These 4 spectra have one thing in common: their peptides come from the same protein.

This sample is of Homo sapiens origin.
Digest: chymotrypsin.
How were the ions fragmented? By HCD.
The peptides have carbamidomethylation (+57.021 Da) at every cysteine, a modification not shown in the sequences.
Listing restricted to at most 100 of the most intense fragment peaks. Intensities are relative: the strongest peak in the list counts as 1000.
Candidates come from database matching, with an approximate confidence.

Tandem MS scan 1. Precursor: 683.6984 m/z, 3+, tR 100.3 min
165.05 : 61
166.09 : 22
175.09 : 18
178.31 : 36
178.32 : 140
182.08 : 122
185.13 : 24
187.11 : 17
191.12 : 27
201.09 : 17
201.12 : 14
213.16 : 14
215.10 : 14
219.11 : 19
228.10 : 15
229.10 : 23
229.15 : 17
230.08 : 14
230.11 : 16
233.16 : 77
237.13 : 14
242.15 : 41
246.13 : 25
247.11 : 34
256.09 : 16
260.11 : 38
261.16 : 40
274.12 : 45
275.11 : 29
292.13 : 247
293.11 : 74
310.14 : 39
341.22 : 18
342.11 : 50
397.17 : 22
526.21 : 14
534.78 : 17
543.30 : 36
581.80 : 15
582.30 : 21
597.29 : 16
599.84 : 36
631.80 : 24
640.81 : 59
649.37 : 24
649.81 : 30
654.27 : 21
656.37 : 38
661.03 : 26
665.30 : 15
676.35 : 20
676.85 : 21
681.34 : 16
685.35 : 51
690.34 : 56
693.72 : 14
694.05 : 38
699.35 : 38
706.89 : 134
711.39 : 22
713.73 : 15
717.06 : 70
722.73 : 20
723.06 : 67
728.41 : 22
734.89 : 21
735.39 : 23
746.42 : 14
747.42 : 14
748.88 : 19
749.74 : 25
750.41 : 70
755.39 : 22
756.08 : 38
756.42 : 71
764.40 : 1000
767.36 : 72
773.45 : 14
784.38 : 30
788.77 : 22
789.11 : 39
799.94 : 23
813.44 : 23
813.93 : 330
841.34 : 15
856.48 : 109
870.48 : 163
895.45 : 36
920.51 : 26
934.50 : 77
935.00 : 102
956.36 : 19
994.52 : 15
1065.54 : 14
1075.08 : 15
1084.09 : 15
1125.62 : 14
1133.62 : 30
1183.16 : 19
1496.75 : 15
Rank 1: VRREYPGQVLVDDVLQY
Certainty: very strong, 99%
Ion assignments:
182.08  y1
187.11  int VD-28
213.16  int VL
215.10  int VD
242.15  int LQ
292.13  y2-18
293.11  y2-17
310.14  y2
341.22  int QVL
534.78  b9-17^2+
543.30  b9^2+
599.84  b10^2+
649.37  b11^2+
706.89  b12^2+
755.39  b13-18^2+
764.40  b13^2+
813.93  b14^2+
870.48  b15^2+
934.50  b16^2+
935.00  b16^2+ 13C

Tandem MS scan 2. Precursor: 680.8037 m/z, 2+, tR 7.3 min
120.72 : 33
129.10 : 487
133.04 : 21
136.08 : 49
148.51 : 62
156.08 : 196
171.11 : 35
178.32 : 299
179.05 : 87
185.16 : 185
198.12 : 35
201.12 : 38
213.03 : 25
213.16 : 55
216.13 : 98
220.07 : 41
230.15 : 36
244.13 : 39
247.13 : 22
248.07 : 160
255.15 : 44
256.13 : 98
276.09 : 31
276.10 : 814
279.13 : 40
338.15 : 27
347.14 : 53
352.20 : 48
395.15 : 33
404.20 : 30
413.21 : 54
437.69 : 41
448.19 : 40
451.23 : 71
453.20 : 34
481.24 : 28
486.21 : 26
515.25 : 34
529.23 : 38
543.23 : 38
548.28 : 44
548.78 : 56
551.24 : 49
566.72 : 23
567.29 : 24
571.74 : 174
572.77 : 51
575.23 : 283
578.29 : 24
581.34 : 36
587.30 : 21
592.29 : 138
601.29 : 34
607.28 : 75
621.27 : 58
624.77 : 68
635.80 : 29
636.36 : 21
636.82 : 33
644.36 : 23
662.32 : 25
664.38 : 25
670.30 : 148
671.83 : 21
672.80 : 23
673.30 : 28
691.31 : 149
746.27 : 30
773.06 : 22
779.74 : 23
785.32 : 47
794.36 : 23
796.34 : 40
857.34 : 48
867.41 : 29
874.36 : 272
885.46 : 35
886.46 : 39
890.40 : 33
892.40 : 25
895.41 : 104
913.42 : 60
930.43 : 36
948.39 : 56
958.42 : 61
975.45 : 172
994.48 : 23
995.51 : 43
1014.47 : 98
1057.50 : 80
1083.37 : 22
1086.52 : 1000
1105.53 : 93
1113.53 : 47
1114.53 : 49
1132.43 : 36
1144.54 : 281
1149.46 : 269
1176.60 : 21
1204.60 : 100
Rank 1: SCVTKDPCHGVT
Certainty: very strong, 99%
Ion assignments:
133.04  imm(C(cam))
201.12  y2-18
220.07  a2
248.07  b2
347.14  b3
413.21  y4
448.19  b4
543.23  b9^2+
571.74  b10^2+
621.27  b11^2+
670.30  y6
673.30  b6-18
691.31  b6
785.32  y7
895.41  y8-18
913.42  y8
948.39  b8
1014.47  y9
1113.53  y10
1114.53  y10 13C

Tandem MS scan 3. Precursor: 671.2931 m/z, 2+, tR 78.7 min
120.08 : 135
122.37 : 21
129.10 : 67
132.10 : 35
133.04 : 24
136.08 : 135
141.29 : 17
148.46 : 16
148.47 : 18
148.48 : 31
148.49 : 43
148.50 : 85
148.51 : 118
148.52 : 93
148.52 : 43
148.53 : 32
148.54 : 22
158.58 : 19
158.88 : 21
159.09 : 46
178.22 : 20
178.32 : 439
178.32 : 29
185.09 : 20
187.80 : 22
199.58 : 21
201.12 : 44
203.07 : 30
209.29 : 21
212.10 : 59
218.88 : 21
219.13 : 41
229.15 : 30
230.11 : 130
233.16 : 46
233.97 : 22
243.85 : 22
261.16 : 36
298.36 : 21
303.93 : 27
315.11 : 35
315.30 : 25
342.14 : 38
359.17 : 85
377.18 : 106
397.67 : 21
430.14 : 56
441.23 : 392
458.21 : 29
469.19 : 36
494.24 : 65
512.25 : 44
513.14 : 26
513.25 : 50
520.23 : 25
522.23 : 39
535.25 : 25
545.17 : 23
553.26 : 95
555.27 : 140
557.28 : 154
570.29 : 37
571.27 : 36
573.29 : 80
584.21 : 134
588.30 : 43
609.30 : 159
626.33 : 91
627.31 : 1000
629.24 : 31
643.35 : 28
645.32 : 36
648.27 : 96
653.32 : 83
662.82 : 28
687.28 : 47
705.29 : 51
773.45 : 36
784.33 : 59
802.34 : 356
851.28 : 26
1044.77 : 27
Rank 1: QTFYPGPGCDSL
Certainty: very strong, 99%
Ion assignments:
120.08  imm(F)
132.10  y1
133.04  imm(C(cam))
136.08  imm(Y)
201.12  y2-18
212.10  b2-18
219.13  y2
230.11  b2
315.11  int PGC
359.17  b3-18
377.18  b3
430.14  int PGCD
469.19  int PGPGC
522.23  b4-18
584.21  int PGPGCD
648.27  y6
687.28  y7-18
705.29  y7
784.33  y8-18
802.34  y8

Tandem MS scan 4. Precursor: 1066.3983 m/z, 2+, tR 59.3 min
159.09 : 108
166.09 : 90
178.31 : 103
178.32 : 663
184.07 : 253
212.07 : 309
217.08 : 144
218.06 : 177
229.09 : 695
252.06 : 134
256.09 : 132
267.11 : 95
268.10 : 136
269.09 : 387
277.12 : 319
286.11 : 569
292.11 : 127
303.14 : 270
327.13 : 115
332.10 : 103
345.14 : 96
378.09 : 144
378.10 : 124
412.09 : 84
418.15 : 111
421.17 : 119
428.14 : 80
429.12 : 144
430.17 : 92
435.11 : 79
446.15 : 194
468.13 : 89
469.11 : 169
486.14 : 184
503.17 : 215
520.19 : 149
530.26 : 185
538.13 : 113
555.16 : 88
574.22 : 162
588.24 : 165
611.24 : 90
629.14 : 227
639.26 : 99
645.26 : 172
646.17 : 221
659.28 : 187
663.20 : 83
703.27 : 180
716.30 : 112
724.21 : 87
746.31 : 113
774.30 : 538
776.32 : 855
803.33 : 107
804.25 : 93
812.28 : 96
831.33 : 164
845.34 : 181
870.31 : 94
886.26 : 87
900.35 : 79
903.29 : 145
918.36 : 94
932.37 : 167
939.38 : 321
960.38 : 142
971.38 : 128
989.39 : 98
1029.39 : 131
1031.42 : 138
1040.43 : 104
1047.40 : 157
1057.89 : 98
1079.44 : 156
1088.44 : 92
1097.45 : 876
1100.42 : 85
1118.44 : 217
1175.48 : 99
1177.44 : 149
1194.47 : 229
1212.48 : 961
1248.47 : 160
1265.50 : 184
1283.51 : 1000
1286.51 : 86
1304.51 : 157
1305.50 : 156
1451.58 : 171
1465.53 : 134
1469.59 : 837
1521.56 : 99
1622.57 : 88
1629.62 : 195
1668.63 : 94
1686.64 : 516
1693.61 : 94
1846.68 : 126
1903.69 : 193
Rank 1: NNGCGCWAN(+0.98)GTYHEAGSEF
Certainty: very strong, 99%
Ion assignments:
159.09  imm(W)
166.09  y1
212.07  b2-17
217.08  int SE
218.06  int GC
229.09  b2
267.11  int HE
268.10  b3-18
269.09  b3-17
277.12  y2-18
286.11  b3
332.10  int NGC
345.14  int AN(+0.98)GT
378.09  int CGC
418.15  a4
421.17  y4-18
428.14  b4-18
429.12  b4-17
430.17  int YHE
435.11  int GCGC
446.15  b4
486.14  b5-17
503.17  b5
639.26  y6
646.17  b6-17
663.20  b6
776.32  y7
903.29  b8-17
939.38  y8
1040.43  y9
1057.89  precursor-17^2+
1079.44  y10-18
1097.45  y10
1194.47  y11-18
1212.48  y11
1265.50  y12-18
1283.51  y12
1451.58  y13-18
1469.59  y13
1622.57  b14
1629.62  y14
1668.63  y15-18
1686.64  y15
1693.61  b15
1846.68  y16
1903.69  y17

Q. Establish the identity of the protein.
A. IgGFc-binding protein (FCGBP, Q9Y6R7).